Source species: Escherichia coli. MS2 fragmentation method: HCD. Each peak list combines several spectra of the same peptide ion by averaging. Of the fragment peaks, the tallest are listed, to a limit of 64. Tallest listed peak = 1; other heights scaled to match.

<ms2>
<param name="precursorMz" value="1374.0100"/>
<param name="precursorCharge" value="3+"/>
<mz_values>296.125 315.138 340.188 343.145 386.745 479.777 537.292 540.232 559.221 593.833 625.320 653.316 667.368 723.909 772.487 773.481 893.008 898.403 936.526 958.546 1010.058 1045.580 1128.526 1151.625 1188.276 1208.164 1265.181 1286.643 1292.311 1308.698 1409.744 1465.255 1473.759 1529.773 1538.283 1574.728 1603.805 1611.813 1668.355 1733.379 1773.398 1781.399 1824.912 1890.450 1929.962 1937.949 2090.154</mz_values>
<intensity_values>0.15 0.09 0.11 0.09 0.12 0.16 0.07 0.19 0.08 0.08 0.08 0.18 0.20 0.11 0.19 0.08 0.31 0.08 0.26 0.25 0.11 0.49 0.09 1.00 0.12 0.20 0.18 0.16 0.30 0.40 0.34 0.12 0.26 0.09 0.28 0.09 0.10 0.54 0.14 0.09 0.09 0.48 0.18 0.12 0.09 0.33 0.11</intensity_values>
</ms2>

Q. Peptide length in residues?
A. Peptide length = 36 residues.

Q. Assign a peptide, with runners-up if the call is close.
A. NMPESPEIFEQAMSNLPDAFSPQLLFLDADRNTLIR
Match probability: 99%
Not ruled out: nothing close

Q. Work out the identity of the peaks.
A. 772.487 [y6]; 386.745 [y6 2+]; 958.546 [y8]; 479.777 [y8 2+]; 537.292 [y9 2+]; 593.833 [y10 2+]; 667.368 [y11 2+]; 723.909 [y12 2+]; 893.008 [y15 2+]; 936.526 [y16 2+]; 1010.058 [y17 2+]; 2090.154 [y18]; 1045.580 [y18 2+]; 1151.625 [y20 2+]; 1208.164 [y21 2+]; 1265.181 [y22 2+]; 1308.698 [y23 2+]; 1409.744 [y25 2+]; 1473.759 [y26 2+]; 1538.283 [y27 2+]; 1611.813 [y28 2+]; 1668.355 [y29 2+]; 1781.399 [y31 2+]; 1824.912 [y32 2+]; 1937.949 [y34 2+]; 1292.311 [y34 3+]; 343.145 [b3]; 559.221 [b5]; 898.403 [b8]; 1465.255 [y26-NH3 2+]; 1529.773 [y27-NH3 2+]; 340.188 [internal PEI]; 540.232 [internal PESPE]; 653.316 [internal PESPEI]; 773.481 [y6 isotope]